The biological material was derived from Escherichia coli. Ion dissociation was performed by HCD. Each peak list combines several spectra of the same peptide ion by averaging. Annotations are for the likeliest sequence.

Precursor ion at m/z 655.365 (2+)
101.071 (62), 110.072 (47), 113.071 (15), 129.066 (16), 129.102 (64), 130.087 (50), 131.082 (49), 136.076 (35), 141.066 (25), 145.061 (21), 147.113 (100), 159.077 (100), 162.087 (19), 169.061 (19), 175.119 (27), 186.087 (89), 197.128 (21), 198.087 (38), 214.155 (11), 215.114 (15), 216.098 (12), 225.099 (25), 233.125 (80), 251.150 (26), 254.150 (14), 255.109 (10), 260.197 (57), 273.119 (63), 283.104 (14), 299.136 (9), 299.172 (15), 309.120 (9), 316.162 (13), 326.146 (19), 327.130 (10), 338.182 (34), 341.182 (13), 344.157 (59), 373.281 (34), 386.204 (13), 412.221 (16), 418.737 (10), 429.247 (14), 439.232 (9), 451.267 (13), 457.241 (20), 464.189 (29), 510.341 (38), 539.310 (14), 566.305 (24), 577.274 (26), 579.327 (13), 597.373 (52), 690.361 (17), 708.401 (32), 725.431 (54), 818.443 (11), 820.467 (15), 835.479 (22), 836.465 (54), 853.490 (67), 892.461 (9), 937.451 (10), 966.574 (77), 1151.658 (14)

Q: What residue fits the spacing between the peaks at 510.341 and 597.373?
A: A difference of 87.032 is observed; it matches serine (S), residue mass 87.032.

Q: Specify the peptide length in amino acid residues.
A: 12 amino acid residues.

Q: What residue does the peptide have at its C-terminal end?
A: Lysine (K)

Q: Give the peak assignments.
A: y1 = 147.113, y2 = 260.197, y3 = 373.281, y4 = 510.341, y5 = 597.373, y6 = 725.431, y7 = 853.490, y8 = 966.574, y10 = 1151.658, b2 = 159.077, b3 = 216.098, b4 = 344.157, b5 = 457.241, b9 = 937.451, y1-H2O = 129.102, y1-NH3 = 130.087, y6-NH3 = 708.401, y7-H2O = 835.479, y7-NH3 = 836.465, y7-NH3²⁺ = 418.737, y9-NH3²⁺ = 539.310, b2-H2O = 141.066, b3-H2O = 198.087, b4-H2O = 326.146, b4-NH3 = 327.130, b5-H2O = 439.232, a2 = 131.082, a4 = 316.162, a5 = 429.247, int SG = 145.061, int GQ = 186.087, int SH = 225.099, int HL = 251.150, int SGQ-H2O = 255.109, int SGQ = 273.119, int GQL = 299.172, int SHL = 338.182, int SGQL = 386.204, int SHLL = 451.267, immonium Q = 101.071, immonium H = 110.072

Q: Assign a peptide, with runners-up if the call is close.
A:
1. ASGQLQQSHLLK - 99%

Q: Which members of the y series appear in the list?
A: y1, y2, y3, y4, y5, y6, y7, y8 and y10.

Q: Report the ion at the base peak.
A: The ion b2 gives the peak at m/z 159.077; it corresponds to the first 2 residues (AS), charge 1+.

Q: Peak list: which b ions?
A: b2, b3, b4, b5 and b9.